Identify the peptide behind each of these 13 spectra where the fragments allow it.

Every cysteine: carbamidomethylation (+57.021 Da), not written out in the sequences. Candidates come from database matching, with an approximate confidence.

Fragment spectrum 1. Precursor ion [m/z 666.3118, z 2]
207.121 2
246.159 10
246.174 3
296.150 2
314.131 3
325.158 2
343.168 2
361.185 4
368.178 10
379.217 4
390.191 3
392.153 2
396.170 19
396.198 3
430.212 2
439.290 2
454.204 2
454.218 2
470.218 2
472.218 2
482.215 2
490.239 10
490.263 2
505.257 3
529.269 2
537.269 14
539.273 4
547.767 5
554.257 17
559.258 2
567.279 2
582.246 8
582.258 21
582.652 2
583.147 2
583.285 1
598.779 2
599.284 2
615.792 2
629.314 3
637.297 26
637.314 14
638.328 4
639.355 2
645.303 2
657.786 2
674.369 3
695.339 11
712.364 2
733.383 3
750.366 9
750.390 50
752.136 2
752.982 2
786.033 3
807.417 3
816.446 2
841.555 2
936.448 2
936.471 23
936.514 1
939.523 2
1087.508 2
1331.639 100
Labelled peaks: 246.159 -> y2 | 343.168 -> y3-H2O | 361.185 -> y3 | 368.178 -> a3 | 396.170 -> b3 | 472.218 -> y4-H2O | 490.239 -> y4 | 537.269 -> y8++ | 554.257 -> a4 | 582.246 -> b4 | 637.297 -> y5 | 657.786 -> p-NH3++ | 695.339 -> b5 | 750.390 -> y6 | 936.448 -> y7
Assignment: (-17.03)-QFHWLFEDAR [99%]
Cleavages seen: 7 of 9

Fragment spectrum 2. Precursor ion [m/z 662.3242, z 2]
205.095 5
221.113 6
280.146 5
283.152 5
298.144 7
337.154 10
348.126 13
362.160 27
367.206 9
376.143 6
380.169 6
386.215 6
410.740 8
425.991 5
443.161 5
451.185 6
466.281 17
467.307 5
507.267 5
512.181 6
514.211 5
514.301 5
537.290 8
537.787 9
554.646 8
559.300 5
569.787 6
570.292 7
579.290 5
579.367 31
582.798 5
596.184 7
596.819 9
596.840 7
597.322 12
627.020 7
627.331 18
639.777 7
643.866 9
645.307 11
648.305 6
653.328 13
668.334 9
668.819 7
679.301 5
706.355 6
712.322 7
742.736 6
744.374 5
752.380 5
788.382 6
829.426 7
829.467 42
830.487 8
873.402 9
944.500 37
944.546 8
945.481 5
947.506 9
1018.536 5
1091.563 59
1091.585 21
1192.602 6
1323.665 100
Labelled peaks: 362.160 -> b3-H2O | 380.169 -> b3 | 451.185 -> int. TFDS | 466.281 -> y3 | 537.290 -> y8-H2O++ | 537.787 -> y8-H2O++ isotope | 579.367 -> y4 | 596.819 -> y9++ | 597.322 -> y9++ isotope | 653.328 -> p-H2O++ | 829.467 -> y6 | 944.500 -> y7 | 1091.563 -> y8 | 1192.602 -> y9
Assignment: MTFDSYLYKR [99%]
Cleavages seen: 6 of 9
Species: Arabidopsis thaliana

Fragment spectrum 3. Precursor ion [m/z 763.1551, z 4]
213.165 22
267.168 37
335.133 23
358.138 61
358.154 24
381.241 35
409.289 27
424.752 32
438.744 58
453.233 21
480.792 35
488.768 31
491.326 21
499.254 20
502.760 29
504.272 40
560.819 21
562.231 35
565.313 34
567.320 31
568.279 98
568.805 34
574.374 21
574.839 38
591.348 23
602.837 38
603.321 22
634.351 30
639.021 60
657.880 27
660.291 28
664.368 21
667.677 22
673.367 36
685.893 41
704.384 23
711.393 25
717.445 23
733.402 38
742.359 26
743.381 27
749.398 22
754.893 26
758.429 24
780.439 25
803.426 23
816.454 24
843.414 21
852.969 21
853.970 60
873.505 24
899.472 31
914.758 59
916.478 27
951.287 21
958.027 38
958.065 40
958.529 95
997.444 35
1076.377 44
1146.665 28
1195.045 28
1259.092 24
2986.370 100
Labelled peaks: 502.760 -> b9++ | 565.313 -> b5 | 568.279 -> b10++ | 639.021 -> y19+++ | 803.426 -> y16++ | 958.027 -> y19++
Assignment: GHKIENVPEMPLVVSDSAEAVEKTSAAIK [60%]; alternatively something unlisted [40%]

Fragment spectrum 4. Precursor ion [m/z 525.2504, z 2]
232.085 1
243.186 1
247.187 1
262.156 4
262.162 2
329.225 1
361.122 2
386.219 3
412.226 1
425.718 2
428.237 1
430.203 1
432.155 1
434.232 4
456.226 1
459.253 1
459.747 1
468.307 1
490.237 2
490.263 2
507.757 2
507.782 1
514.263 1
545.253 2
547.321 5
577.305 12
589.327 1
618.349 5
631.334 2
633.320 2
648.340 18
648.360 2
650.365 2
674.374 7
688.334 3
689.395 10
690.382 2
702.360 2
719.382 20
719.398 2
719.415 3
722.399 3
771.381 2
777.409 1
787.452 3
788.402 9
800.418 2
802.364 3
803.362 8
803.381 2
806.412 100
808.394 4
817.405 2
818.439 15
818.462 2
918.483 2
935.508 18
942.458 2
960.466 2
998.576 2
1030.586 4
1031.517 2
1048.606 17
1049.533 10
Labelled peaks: 361.122 -> b3 | 432.155 -> b4 | 434.232 -> y4 | 547.321 -> y5 | 618.349 -> y6 | 689.395 -> y7 | 800.418 -> y8-H2O | 802.364 -> b8 | 818.439 -> y8 | 960.466 -> y9-H2O
Assignment: ACEAAIEGTK [90%]
Cleavages seen: 6 of 9

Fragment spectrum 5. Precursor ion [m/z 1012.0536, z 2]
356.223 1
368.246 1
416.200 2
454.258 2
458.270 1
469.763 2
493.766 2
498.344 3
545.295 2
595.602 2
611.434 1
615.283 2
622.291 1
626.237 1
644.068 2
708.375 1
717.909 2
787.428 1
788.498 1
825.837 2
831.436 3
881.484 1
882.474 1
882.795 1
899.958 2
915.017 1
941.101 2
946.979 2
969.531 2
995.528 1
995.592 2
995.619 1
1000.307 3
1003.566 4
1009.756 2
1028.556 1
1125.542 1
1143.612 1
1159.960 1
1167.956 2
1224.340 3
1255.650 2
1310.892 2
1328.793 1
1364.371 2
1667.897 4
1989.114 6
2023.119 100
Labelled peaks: 356.223 -> b3 | 498.344 -> y4 | 611.434 -> y5 | 881.484 -> b7 | 882.474 -> y15-NH3++ | 1028.556 -> b8 | 1667.897 -> y14 | 2023.119 -> p
Assignment: ELLSFYKFPGDDIPIIR [90%]
Cleavages seen: 5 of 16

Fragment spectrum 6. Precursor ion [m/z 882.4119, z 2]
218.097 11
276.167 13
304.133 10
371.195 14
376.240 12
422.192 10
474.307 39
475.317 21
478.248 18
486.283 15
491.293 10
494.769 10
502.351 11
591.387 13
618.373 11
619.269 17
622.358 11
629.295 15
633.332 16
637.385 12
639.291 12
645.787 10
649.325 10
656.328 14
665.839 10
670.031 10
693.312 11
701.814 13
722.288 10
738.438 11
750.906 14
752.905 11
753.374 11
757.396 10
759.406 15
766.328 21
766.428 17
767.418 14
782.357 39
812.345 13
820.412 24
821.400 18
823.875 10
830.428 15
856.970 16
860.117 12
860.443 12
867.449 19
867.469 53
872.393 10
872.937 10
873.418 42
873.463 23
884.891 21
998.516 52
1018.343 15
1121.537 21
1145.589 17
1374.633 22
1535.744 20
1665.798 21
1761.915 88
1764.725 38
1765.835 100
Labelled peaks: 276.167 -> y2 | 474.307 -> y4 | 619.269 -> b6 | 766.328 -> b7 | 782.357 -> y13++ | 823.875 -> y14-H2O++ | 867.449 -> y7 | 873.418 -> p-H2O++ | 998.516 -> y8
Assignment: VTSESDFMTEYVVTR [90%]
Cleavages seen: 6 of 14
Species: Arabidopsis thaliana

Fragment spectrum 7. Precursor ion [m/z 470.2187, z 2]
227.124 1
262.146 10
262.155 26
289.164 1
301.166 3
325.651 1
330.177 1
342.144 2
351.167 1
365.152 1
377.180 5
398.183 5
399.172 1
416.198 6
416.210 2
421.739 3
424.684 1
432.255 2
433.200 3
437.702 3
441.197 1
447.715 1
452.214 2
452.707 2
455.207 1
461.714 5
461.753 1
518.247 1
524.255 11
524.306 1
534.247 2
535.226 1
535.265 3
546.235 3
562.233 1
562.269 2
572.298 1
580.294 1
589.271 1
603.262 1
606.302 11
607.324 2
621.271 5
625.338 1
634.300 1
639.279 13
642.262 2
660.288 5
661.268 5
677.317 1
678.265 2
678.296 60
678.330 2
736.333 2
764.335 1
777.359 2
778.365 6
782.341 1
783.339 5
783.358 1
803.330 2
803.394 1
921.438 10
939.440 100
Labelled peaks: 262.155 -> y2 | 301.166 -> b3 | 377.180 -> y3 | 398.183 -> b4-H2O | 399.172 -> b4-NH3 | 416.198 -> b4 | 433.200 -> y7-NH3++ | 461.714 -> p-NH3++ | 524.255 -> y4 | 546.235 -> b5-NH3 | 621.271 -> y5-H2O | 639.279 -> y5 | 660.288 -> b6-H2O | 661.268 -> b6-NH3 | 678.296 -> b6 | 777.359 -> y6-H2O | 778.365 -> y6-NH3 | 939.440 -> p
Assignment: GSRDFDSR [99%]
Cleavages seen: 4 of 7

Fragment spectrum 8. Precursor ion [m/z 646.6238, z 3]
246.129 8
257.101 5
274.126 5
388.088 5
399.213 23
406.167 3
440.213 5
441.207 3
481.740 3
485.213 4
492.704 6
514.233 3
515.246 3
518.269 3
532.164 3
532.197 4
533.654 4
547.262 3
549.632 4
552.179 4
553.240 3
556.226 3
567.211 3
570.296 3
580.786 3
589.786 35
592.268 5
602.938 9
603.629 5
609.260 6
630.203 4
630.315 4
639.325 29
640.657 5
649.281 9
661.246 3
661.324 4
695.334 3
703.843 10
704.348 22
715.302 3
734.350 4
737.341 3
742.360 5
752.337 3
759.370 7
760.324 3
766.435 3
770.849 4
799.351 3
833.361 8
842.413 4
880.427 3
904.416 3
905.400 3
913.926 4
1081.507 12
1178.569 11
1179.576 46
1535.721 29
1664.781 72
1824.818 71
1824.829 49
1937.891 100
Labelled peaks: 246.129 -> a2 | 274.126 -> b2 | 399.213 -> y3 | 440.213 -> y7++ | 514.233 -> y4 | 532.197 -> b4 | 580.786 -> y10-H2O++ | 589.786 -> y10++ | 630.315 -> y11-H2O++ | 639.325 -> y11++ | 661.246 -> b5 | 695.334 -> y12-NH3++ | 703.843 -> y12++ | 742.360 -> y6 | 759.370 -> y13-H2O++ | 760.324 -> b6 | 1081.507 -> y9 | 1178.569 -> y10 | 1535.721 -> y13 | 1664.781 -> y14 | 1824.818 -> y15 | 1937.891 -> p
Assignment: ICEEEVPTTHVEDHSR [99%]
Cleavages seen: 11 of 15

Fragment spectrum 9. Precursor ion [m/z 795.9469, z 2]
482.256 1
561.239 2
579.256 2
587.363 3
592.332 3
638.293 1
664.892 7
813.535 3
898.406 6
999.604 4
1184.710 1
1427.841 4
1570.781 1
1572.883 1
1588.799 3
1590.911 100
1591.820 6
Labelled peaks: 587.363 -> y5 | 664.892 -> y13++ | 813.535 -> y7 | 999.604 -> y9 | 1184.710 -> y11 | 1427.841 -> y14 | 1590.911 -> p
Assignment: YVGSGKGELIGEILR [90%]
Cleavages seen: 6 of 14

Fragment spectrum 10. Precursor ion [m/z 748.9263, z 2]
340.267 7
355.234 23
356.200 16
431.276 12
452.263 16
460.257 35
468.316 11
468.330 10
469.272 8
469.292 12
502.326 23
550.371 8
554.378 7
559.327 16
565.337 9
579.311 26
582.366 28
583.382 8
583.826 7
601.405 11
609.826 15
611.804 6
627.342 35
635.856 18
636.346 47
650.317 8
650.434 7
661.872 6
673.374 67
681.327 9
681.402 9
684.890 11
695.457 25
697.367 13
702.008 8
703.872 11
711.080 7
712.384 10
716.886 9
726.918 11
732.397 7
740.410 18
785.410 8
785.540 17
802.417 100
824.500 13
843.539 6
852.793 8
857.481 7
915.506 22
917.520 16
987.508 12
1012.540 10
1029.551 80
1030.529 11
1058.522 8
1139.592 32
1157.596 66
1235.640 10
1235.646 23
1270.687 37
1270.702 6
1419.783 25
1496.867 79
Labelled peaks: 340.267 -> b3 | 356.200 -> int. LQN | 460.257 -> y4 | 468.316 -> b4 | 554.378 -> a5 | 559.327 -> y5 | 565.337 -> b5-NH3 | 579.311 -> y10++ | 582.366 -> b5 | 627.342 -> y11-NH3++ | 635.856 -> y11++ | 673.374 -> y6 | 695.457 -> b6 | 740.410 -> p-NH3++ | 802.417 -> y7 | 824.500 -> b7 | 915.506 -> y8 | 1029.551 -> y9 | 1139.592 -> y10-H2O | 1157.596 -> y10 | 1270.687 -> y11 | 1496.867 -> p
Assignment: LLLQNLENVGVER [99%]
Cleavages seen: 8 of 12
Species: Arabidopsis thaliana

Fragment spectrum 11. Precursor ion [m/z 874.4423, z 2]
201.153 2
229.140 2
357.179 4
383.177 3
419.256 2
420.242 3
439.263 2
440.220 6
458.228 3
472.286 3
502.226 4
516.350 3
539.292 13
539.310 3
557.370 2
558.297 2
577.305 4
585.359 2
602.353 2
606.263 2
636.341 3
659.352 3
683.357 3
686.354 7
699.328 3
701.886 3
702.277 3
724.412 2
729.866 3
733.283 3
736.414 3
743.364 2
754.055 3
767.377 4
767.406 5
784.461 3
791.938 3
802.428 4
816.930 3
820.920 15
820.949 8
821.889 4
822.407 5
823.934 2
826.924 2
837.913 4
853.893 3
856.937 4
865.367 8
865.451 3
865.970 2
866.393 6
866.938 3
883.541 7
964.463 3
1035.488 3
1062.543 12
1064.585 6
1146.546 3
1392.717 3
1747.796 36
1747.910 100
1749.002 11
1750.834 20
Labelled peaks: 472.286 -> b4 | 557.370 -> a5 | 585.359 -> b5 | 767.377 -> y13++ | 784.461 -> b7 | 823.934 -> y14++ | 865.367 -> y7 | 865.451 -> p-H2O++ | 883.541 -> b8 | 964.463 -> y8 | 1035.488 -> y9 | 1392.717 -> b13-H2O | 1747.910 -> p
Assignment: TLKEIQAVPEDEGYR [90%]
Cleavages seen: 7 of 14

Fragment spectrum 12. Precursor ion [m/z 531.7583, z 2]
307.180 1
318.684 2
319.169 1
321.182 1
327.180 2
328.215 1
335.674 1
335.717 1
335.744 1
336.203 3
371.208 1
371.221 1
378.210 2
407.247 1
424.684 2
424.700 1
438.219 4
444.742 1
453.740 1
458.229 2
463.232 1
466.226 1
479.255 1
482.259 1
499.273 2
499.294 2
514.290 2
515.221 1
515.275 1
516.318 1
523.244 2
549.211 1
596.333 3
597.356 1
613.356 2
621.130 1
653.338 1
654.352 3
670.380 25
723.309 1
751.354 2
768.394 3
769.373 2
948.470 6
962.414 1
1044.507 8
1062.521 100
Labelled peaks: 307.180 -> y5++ | 327.180 -> y6-NH3++ | 371.221 -> y3-NH3 | 466.226 -> y8-NH3++ | 499.273 -> y4-NH3 | 523.244 -> p-NH3++ | 596.333 -> y5-NH3 | 613.356 -> y5 | 653.338 -> y6-NH3 | 670.380 -> y6 | 948.470 -> y8
Assignment: GGYDGPQGRR [90%]
Cleavages seen: 3 of 9

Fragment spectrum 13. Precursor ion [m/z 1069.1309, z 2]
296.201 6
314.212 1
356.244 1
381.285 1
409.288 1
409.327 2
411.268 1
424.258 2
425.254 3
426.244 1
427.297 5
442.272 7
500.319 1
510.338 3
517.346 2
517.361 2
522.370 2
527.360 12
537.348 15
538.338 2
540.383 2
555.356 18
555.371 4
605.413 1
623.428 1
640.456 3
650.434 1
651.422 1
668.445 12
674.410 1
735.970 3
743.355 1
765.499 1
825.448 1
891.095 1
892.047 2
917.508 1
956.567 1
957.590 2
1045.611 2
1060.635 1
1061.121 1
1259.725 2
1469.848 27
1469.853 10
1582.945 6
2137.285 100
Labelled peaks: 296.201 -> int. SLI-H2O | 314.212 -> int. SLI | 411.268 -> int. SLIP | 424.258 -> b4-H2O | 442.272 -> b4 | 500.319 -> y4-NH3 | 517.346 -> y4 | 527.360 -> a5 | 537.348 -> b5-H2O | 538.338 -> b5-NH3 | 555.356 -> b5 | 650.434 -> b6-H2O | 651.422 -> b6-NH3 | 668.445 -> b6 | 765.499 -> b7 | 1045.611 -> y9 | 1060.635 -> p-NH3++ | 1259.725 -> y11 | 1469.848 -> y13 | 1582.945 -> y14 | 2137.285 -> p
Assignment: LLQSLIPIVDQSVVDKTIR [90%]
Cleavages seen: 7 of 18
Species: Arabidopsis thaliana

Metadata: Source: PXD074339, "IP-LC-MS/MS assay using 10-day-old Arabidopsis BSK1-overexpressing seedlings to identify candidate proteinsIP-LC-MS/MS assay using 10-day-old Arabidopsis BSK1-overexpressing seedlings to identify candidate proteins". Biological source: Arabidopsis thaliana. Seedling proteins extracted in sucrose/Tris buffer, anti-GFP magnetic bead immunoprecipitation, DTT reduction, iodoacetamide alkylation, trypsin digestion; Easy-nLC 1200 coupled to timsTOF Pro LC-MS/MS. Sample details: material: seedlings; time: 10 days; extract: anti-GFP immunoprecipitation. Cleavage enzyme: trypsin. Data were collected with CID fragmentation on timsTOF Pro.